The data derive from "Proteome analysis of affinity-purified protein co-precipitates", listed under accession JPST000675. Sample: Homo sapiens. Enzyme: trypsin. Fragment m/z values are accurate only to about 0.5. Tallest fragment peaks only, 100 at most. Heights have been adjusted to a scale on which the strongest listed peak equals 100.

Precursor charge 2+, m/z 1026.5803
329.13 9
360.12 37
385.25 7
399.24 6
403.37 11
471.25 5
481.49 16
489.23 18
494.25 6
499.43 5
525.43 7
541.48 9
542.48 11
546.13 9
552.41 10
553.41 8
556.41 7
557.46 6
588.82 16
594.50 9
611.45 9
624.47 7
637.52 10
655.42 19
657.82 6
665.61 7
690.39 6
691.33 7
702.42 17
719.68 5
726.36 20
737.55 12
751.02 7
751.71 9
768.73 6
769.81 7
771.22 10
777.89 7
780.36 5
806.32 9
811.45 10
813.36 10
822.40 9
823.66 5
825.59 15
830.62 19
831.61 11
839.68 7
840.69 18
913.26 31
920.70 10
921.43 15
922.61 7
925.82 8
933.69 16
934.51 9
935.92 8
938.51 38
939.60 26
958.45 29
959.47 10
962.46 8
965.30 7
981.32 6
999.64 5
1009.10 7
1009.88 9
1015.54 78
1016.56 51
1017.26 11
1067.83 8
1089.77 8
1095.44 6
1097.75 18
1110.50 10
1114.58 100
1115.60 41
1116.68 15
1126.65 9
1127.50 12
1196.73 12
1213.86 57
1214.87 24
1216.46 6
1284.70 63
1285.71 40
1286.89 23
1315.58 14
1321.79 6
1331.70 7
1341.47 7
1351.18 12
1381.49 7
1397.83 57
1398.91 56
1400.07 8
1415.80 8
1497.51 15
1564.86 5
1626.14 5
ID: INISQVIAVVGQQNVEGKR 0.99
Molecular formula: C88H154N28O28 | Matched intensity: 60% | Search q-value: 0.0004 | Species: Homo sapiens | Observed mass: 2051.146 Da | Order not shown by the fragments: I1-N2, I3-Q5, N14-V15, G17-R19
Ion assignments: 360.12 = y3; 471.25 = y4-18; 489.23 = y4; 556.41 = b5; 637.52 = b6-18; 655.42 = b6; 702.42 = y6; 811.45 = a8; 813.36 = y7-17 or y15^2; 822.40 = b8-17; 830.62 = y7; 831.61 = y7 M+1; 839.68 = b8; 913.26 = y17^2; 920.70 = b9-18; 921.43 = b9-17; 922.61 = b9-17 M+1; 938.51 = b9; 939.60 = b9 M+1; 958.45 = y8; 959.47 = y8 M+1; 1015.54 = y9; 1016.56 = y9 M+1; 1114.58 = y10; 1115.60 = y10 M+1; 1196.73 = y11-17; 1213.86 = y11; 1214.87 = y11 M+1; 1284.70 = y12; 1285.71 = y12 M+1; 1397.83 = y13; 1398.91 = y13 M+1